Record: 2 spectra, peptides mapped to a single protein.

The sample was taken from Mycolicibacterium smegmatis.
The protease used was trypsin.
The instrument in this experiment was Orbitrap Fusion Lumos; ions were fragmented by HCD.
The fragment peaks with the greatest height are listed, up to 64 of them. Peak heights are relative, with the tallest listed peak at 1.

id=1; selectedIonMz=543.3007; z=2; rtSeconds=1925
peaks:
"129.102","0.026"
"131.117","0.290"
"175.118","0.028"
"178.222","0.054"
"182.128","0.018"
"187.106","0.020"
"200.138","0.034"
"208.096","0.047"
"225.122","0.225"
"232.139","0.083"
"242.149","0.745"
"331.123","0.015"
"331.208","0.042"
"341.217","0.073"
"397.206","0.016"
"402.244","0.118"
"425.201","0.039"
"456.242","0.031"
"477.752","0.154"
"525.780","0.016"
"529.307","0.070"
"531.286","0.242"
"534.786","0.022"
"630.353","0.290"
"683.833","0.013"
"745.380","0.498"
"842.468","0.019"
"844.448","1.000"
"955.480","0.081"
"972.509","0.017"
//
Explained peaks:
175.118	y1 +R
232.139	y2 +G
331.208	y3 +V
402.244	y4 +A
531.286	y5 +E
630.353	y6 +V
745.380	y7 +D
844.448	y8 +V
972.509	y9 +Q
242.149	b2 +LQ
341.217	b3 +V
456.242	b4 +D
955.480	y9-17
477.752	y9-18(2+)
225.122	b2-17
534.786	precursor-17(2+)
Top hit: LQVDVEAVGR, 99%

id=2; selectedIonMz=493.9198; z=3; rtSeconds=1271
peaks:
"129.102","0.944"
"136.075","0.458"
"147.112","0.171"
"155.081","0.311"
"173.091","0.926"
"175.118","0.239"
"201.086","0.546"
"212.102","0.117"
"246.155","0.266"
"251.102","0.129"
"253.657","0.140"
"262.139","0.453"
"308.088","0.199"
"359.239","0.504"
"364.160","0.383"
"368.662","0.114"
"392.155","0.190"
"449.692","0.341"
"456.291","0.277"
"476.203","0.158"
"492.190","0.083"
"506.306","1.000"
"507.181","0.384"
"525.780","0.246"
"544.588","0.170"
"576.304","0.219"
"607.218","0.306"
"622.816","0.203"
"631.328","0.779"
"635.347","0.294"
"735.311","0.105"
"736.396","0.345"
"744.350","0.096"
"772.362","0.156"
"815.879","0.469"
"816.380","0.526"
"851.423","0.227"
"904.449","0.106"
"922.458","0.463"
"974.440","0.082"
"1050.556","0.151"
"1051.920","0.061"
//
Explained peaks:
175.118	y1 +R
246.155	y2 +A
359.239	y3 +L
506.306	y4 +F
253.657	y4(2+)
635.347	y5 +E
736.396	y6 +T
851.423	y7 +D
922.458	y8 +A
1050.556	y9 +K
525.780	y9(2+)
576.304	y10(2+) +T
201.086	b2 +AE
744.350	b7
974.440	b9 +TE
904.449	y8-18
631.328	y11-18(2+)
173.091	a2
Top hit: AEQTKADTEFLAR, 99%

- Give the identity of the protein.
  Integral membrane protein (MSMEG_5066, A0R2C8).

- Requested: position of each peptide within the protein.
  LQVDVEAVGR (21-30), AEQTKADTEFLAR (112-124).

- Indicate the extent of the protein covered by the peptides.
  Together they cover 23 out of 182 residues (13%).